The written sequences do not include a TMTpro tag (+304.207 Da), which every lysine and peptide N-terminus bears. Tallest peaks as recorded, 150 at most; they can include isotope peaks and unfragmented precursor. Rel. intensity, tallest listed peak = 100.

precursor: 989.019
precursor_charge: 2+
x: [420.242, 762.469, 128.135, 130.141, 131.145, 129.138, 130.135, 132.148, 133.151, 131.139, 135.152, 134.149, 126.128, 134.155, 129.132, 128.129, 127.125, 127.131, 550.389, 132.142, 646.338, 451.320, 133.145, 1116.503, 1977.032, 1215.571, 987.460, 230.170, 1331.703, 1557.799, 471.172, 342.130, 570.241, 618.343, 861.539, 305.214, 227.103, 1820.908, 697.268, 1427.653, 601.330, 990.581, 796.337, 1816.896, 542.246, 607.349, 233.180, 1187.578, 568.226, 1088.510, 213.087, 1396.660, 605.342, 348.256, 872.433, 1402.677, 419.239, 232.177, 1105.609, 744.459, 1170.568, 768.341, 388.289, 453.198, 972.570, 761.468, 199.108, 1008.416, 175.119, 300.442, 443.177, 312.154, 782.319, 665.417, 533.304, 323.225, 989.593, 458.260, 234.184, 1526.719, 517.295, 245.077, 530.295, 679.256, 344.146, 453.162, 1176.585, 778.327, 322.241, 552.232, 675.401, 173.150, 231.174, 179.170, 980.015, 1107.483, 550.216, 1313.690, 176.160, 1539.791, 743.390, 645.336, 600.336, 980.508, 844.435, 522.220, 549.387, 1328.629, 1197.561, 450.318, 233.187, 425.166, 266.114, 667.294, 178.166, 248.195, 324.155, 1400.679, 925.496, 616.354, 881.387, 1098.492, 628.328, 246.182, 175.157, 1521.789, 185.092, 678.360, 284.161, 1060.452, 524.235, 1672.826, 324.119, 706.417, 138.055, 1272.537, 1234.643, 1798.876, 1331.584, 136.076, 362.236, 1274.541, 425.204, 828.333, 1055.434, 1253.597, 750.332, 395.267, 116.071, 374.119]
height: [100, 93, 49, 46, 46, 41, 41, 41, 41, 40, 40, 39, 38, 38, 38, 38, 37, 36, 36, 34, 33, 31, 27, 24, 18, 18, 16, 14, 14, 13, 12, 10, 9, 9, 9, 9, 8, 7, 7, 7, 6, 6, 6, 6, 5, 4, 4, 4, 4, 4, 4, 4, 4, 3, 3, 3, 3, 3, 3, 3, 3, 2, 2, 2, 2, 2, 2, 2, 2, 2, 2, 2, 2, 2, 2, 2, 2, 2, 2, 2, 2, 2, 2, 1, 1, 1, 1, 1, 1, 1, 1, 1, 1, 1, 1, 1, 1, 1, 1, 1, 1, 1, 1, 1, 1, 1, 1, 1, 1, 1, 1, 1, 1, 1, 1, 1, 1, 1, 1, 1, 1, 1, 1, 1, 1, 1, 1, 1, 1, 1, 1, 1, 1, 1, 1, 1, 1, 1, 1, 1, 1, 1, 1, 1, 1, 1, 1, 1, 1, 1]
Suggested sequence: DPEPEDEVPDVK, high
Modifications: only the fixed ones
Formula: C74[13C]14H139N15[15N]4O31
Monoisotopic mass: 1976.0235 Da
Intensity explained: 88%
Bonds covered: 10 of 11
Source protein: Small ribosomal subunit protein uS5m (MRPS5, P82675)
Taxon: Homo sapiens
Order not fixed by the main ion series: D6-E7
Peak labels: 126.13 [tag reporter]; 127.13 [tag reporter]; 127.13 [tag reporter]; 128.13 [tag reporter]; 128.14 [tag reporter]; 129.13 [tag reporter]; 129.14 [tag reporter]; 130.14 [tag reporter]; 130.14 [tag reporter]; 131.14 [tag reporter]; 131.15 [tag reporter]; 132.14 [tag reporter]; 132.15 [tag reporter]; 133.15 [tag reporter]; 133.15 [tag reporter]; 134.15 [tag reporter]; 134.16 [tag reporter]; 135.15 [tag reporter]; 185.09 [PD-CO internal]; 199.11 [PE-CO internal]; 213.09 [PD internal]; 227.10 [PE internal]; 245.08 [ED internal]; 305.21 [whole tag]; 312.15 [VPD internal]; 324.12 [PED-H2O internal]; 324.16 [PEP internal]; 342.13 [PED internal]; 344.15 [DEV internal]; 374.12 [EDE internal]; 420.24 [b1]; 451.32 [y1]; 453.20 [PEPE internal]; 471.17 [EPED internal]; 517.30 [b2]; 550.39 [y2]; 568.23 [PEPED internal]; 570.24 [PEDEV internal]; 618.34 [a3]; 628.33 [b3-H2O]; 646.34 [b3]; 665.42 [y3]; 667.29 [PEDEVP internal]; 697.27 [PEPEDE internal]; 743.39 [b4]; 744.46 [y4-H2O]; 762.47 [y4]; 844.44 [a5]; 861.54 [y5]; 872.43 [b5]; 972.57 [y6-H2O]; 980.02 [prec-H2O++]; 980.51 [prec-H2O++ isotope]; 1088.51 [a7]; 1098.49 [b7-H2O]; 1105.61 [y7]; 1116.50 [b7]; 1187.58 [a8]; 1197.56 [b8-H2O]; 1215.57 [b8]; 1234.64 [y8]; 1313.69 [y9-H2O]; 1331.70 [y9]; 1427.65 [b10]; 1526.72 [b11]; 1539.79 [y11-H2O]; 1557.80 [y11]; 1977.03 [prec]

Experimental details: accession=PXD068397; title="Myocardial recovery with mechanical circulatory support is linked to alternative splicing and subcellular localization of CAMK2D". The analysed material came from Homo sapiens. The study seeks molecular signatures of myocardial recovery (reverse remodeling) after left ventricular assist device support in heart failure. Paired pre- and post-LVAD myocardial samples from responders and non-responders, plus non-failing control hearts, were profiled by RNA-seq and TMT proteomics and phosphoproteomics, with follow-up in rodent cardiomyocytes and engineered heart tissues. Enzyme: trypsin. Mass spectrometer: Q Exactive HF-X. Processing: isotope clusters collapsed and converted to charge 1; other peaks left as measured.